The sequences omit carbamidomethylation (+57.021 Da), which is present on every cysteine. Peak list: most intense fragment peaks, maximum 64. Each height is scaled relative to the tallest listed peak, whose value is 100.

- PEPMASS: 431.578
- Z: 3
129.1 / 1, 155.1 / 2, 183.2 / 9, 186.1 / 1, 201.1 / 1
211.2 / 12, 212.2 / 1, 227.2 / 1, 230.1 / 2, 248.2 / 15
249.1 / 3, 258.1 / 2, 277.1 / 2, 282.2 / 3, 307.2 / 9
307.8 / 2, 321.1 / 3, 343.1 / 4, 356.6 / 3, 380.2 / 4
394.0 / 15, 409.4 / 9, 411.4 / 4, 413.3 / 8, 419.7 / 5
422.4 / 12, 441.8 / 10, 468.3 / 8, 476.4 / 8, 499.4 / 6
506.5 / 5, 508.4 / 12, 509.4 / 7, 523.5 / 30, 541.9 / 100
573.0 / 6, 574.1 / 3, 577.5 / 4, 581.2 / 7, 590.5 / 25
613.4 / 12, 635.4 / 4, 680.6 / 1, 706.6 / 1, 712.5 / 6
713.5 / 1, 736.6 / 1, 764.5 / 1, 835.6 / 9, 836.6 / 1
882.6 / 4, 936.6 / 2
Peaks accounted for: 248.2: y2; 476.4: y4; 613.4: y5; 307.2: y5^2; 712.5: y6; 413.3: y7^2; 882.6: y8; 441.8: y8^2; 506.5: y9^2; 541.9: y10^2; 577.5: y11^2; 211.2: b2; 282.2: b3; 411.4: b4; 468.3: b5; 409.4: b8^2; 523.5: b10^2; 183.2: a2; 713.5: y6 iso1
Putative IDs:
1. [+26.0157]-IAAEGLVHVETK - 85%
2. something else - 15%
Modified residues: an acetaldehyde adduct on the N-terminus; Calculated monoisotopic mass: 1291.7136 Da; Explained intensity: 63%; Backbone bonds with an ion: 9 of 11; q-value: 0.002; Protein: Elongation factor Ts (tsf, A6QGF7); Protein's organism: Staphylococcus aureus; Residues the ladder does not order: V9-E10, T11-K12

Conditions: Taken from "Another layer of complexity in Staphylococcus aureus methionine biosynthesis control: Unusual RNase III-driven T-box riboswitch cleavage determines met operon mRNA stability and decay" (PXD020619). Derived from Staphylococcus aureus subsp. aureus str. Newman. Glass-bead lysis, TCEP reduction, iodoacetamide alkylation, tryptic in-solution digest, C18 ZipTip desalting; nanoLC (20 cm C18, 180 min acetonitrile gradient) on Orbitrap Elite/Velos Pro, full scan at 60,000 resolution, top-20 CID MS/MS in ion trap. The sample: strain: Newman; material: cells; medium: chemically defined medium without methionine; treatment: methionine addition after methionine deprivation; dose: 10 mM methionine. Enzymatic digestion was performed using trypsin. MS2 resolution: low (0.5 m/z tolerance).